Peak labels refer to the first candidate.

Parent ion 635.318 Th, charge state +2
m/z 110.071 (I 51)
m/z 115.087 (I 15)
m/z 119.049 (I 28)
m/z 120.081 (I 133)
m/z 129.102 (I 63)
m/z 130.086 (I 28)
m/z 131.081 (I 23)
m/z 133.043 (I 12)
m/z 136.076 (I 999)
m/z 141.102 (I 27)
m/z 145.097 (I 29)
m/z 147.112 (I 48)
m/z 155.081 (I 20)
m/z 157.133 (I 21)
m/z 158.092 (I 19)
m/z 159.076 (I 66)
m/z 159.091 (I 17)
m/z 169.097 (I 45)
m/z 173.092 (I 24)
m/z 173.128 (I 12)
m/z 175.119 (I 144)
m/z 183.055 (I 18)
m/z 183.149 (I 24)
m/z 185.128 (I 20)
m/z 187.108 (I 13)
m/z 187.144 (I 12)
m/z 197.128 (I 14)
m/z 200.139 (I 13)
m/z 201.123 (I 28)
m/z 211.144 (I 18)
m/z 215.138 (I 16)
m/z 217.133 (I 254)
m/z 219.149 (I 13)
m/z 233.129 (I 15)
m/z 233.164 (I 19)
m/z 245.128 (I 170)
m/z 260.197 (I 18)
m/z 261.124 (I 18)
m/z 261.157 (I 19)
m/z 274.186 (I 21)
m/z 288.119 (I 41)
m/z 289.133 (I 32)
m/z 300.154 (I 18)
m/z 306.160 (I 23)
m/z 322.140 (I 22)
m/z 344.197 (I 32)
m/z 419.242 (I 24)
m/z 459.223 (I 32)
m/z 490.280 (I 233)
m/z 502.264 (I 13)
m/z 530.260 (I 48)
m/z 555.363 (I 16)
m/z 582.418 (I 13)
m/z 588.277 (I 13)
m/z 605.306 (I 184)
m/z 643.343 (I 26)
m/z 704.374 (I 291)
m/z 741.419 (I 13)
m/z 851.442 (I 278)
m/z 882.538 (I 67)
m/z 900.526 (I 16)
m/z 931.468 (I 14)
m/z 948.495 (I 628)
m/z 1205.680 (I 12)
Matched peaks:
- y1, 175.119
- y2, 306.160
- y3, 419.242
- y4, 490.280
- y5, 605.306
- y6, 704.374
- y7, 851.442
- y8, 948.495
- b2, 159.076
- b3, 322.140
- y1-NH3, 158.092
- y2-NH3, 289.133
- y5-NH3, 588.277
- y8-NH3, 931.468
- a2, 131.081
- int AI-CO, 157.133
- int AI, 185.128
- int PF-CO, 217.133
- int YP-CO, 233.129
- int PF, 245.128
- int YP, 261.124
- int DAI, 300.154
- int PFV, 344.197
- int PFVD, 459.223
- int PFVDA, 530.260
- int PFVDAI, 643.343
- immonium F, 120.081
- immonium Y, 136.076
Ranking:
  TGYPFVDAIMR, probability 0.99
Formula: C58H88N14O16S
Calculated monoisotopic mass: 1268.6223 Da
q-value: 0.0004
Order taken from the database: T1-G2

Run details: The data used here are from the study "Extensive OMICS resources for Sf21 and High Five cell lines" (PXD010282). The study's record names Spodoptera frugiperda and Trichoplusia ni. Sample conditions: strain: Sf21; material: cells; extract: tryptic peptides, high pH reversed-phase prefractionated; method: MaxQuant Andromeda peak list, HCD FTMS. Enzyme: trypsin. The peak lists were processed by MaxQuant, which moves fragments of known charge to their 1+ m/z.